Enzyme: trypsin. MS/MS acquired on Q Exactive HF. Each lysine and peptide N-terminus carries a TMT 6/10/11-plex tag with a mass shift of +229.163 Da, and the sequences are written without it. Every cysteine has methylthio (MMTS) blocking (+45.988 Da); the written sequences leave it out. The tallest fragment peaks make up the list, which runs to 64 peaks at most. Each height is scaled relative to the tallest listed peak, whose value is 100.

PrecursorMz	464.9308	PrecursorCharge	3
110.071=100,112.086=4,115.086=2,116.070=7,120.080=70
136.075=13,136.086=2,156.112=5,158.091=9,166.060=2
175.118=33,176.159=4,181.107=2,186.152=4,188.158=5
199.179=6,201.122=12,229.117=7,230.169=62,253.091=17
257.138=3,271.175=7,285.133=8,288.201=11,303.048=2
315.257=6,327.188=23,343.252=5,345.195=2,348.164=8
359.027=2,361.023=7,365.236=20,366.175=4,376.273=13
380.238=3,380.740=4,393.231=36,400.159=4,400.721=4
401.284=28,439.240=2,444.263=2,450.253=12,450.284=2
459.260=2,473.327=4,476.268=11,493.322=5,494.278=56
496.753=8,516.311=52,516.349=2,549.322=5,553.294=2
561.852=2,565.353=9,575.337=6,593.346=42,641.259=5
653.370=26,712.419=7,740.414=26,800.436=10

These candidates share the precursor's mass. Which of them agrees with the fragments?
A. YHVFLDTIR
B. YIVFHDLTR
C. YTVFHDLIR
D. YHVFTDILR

C
b and y ions matched: 4 for A, 2 for B, 16 for C and 8 for D.

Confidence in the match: near certain, 99%
Assigned peaks:
m/z 175.118: y1
m/z 288.201: y2
m/z 401.284: y3
m/z 516.311: y4
m/z 653.370: y5
m/z 327.188: y5++
m/z 800.436: y6
m/z 400.721: y6++
m/z 450.253: y7++
m/z 393.231: b1
m/z 494.278: b2
m/z 593.346: b3
m/z 740.414: b4
m/z 439.240: b5++
m/z 496.753: b6++
m/z 553.294: b7++
m/z 158.091: y1-NH3
m/z 271.175: y2-NH3
m/z 476.268: b2-H2O
m/z 575.337: b3-H2O
m/z 365.236: a1
m/z 565.353: a3
m/z 712.419: a4
m/z 201.122: internal TV
m/z 229.117: internal DL
m/z 253.091: internal HD
m/z 257.138: internal FH-CO
m/z 285.133: internal FH
m/z 366.175: internal HDL
m/z 400.159: internal FHD
m/z 110.071: immonium H
m/z 112.086: immonium R-NH3
m/z 120.080: immonium F
m/z 136.075: immonium Y
m/z 230.169: intact tag